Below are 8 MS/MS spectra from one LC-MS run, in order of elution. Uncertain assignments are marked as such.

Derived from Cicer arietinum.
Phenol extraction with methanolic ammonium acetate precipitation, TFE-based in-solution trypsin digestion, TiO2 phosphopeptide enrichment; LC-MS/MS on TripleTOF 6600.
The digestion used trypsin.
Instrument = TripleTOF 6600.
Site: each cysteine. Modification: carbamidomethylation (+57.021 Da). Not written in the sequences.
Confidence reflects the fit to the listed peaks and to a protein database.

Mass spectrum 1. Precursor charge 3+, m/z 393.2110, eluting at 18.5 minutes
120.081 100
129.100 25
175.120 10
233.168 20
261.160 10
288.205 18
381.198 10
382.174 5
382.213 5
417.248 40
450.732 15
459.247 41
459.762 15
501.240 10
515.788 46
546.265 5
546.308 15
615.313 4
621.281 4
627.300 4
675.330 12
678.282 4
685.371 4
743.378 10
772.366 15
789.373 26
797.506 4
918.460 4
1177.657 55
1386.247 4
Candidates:
* FIKNEEELR, 98%
Mods: none; Monoisotopic mass: 1176.6139 Da; Bond coverage: 7 of 8; Species: Cicer arietinum
Marked peaks:
y1 175.120
y2 288.205
y3 417.248
y5 675.330
y6 789.373
y7^2 459.247
y8^2 515.788
b2 261.160
b6^2 381.198
y6-NH3 772.366
y7-NH3^2 450.732
b5-NH3 615.313
b6-H2O 743.378
a2 233.168
imm(F) 120.081

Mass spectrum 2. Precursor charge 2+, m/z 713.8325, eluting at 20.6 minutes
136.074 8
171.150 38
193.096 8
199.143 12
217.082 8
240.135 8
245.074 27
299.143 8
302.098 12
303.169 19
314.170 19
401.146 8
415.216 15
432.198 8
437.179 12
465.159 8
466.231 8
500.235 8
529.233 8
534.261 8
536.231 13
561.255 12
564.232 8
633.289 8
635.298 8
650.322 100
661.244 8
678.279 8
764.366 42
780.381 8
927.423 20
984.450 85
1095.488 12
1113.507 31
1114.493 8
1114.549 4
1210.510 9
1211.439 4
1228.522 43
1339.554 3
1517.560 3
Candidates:
* VVDEGYNPSYGAR, 90%
Mods: none; Monoisotopic mass: 1425.6525 Da; Bond coverage: 6 of 12
Marked peaks:
y6 650.322
y7 764.366
y8 927.423
y9 984.450
y10 1113.507
y11 1228.522
b2 199.143
b3 314.170
b5 500.235
y6-NH3 633.289
y10-H2O 1095.488
y11-H2O 1210.510
a2 171.150
internal DE-CO 217.082
internal DE 245.074
internal DEG 302.098
internal DEGY 465.159
imm(Y) 136.074

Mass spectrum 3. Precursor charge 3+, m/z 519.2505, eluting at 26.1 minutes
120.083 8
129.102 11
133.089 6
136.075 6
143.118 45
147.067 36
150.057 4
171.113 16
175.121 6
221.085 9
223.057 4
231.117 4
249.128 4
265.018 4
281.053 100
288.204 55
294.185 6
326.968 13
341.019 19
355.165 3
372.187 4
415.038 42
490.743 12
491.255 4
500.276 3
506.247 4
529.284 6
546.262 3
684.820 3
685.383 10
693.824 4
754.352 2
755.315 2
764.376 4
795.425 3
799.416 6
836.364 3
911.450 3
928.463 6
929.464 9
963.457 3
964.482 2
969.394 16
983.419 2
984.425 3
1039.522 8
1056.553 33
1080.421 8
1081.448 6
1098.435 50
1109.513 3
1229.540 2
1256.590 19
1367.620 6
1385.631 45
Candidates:
* GIEFEYREEDLR, 80%
Marked peaks:
y1 175.121
y2 288.204
y7^2 490.743
y8 1109.513
y9 1256.590
y10 1385.631
b2 171.113
y7-NH3 963.457
y8-H2O^2 546.262
y10-H2O 1367.620
a2 143.118
imm(F) 120.083
imm(Y) 136.075

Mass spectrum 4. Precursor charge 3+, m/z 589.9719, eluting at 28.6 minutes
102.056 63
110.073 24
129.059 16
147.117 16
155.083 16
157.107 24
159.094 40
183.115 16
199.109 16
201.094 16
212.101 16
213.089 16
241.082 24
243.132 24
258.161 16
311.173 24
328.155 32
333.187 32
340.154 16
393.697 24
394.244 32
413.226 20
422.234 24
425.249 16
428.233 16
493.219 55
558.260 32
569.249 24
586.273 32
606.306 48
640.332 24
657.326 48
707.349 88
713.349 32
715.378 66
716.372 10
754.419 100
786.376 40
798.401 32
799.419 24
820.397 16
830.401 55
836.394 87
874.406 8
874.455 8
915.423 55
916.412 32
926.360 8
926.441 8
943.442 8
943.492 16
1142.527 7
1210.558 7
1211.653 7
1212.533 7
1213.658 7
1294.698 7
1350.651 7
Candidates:
* LSHGYVEEVPNPIWK, 60%
Marked peaks:
y2 333.187
y6 754.419
b5 558.260
b6 657.326
b7 786.376
b7^2 393.697
b8 915.423
y5-NH3 640.332
y12-NH3^2 707.349
b2-H2O 183.115
internal PNPI 422.234
imm(E) 102.056
imm(H) 110.073
imm(W) 159.094

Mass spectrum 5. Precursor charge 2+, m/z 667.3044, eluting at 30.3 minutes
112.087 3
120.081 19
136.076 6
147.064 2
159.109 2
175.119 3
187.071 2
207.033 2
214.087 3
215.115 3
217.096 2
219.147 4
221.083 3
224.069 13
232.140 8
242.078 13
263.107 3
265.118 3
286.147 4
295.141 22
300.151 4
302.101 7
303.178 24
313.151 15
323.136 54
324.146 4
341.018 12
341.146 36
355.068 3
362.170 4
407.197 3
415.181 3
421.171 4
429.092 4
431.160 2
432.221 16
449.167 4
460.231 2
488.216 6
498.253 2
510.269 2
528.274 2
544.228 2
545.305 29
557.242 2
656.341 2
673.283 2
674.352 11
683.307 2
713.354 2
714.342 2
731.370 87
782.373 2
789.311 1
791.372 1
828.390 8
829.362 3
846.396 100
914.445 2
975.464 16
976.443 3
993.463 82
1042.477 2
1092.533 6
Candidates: unknown

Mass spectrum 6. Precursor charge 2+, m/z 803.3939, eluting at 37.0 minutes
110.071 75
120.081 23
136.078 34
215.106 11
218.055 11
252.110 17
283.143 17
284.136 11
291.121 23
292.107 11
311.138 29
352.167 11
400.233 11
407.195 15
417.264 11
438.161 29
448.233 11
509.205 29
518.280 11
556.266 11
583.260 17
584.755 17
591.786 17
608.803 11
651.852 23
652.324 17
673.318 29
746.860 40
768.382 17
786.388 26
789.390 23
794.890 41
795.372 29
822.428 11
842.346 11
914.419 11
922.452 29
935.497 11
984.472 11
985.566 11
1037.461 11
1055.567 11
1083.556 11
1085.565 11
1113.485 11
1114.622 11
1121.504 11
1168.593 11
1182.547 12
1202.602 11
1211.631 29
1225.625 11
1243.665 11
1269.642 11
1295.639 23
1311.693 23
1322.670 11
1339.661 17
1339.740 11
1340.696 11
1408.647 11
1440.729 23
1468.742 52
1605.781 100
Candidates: no reliable match

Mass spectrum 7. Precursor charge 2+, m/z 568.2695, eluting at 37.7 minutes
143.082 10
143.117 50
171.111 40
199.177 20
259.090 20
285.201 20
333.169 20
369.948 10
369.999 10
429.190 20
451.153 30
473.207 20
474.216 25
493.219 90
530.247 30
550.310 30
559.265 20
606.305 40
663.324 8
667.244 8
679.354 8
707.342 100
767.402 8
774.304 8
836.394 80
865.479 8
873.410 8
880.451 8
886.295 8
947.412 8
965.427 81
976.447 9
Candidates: no peptide assigned

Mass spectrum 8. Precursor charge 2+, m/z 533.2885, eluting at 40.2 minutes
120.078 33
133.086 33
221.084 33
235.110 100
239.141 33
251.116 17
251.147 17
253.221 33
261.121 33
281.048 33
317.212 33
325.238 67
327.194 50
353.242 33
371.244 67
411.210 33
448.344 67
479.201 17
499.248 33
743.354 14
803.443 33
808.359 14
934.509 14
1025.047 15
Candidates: unknown